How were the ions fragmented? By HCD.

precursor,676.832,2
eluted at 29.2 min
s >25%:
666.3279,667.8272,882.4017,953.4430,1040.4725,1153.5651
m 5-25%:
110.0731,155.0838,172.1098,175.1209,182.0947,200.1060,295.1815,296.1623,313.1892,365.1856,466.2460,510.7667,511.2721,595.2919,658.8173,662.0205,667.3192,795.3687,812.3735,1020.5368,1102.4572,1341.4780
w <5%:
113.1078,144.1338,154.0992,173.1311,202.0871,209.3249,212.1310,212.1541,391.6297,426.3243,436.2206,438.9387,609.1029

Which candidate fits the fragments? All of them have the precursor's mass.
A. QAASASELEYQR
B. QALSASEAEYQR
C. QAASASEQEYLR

The answer is QALSASEAEYQR, option B.

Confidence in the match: secure
Assigned peaks:
y1 175.1209
y3 466.2460
y4 595.2919
y5 666.3279
y6 795.3687
y7 882.4017
y8 953.4430
y9 1040.4725
y10 1153.5651
b2 200.1060
b3 313.1892
b2-H2O 182.0947
b3-H2O 295.1815
b3-NH3 296.1623
a2 172.1098
prec-H2O(2+) 667.8272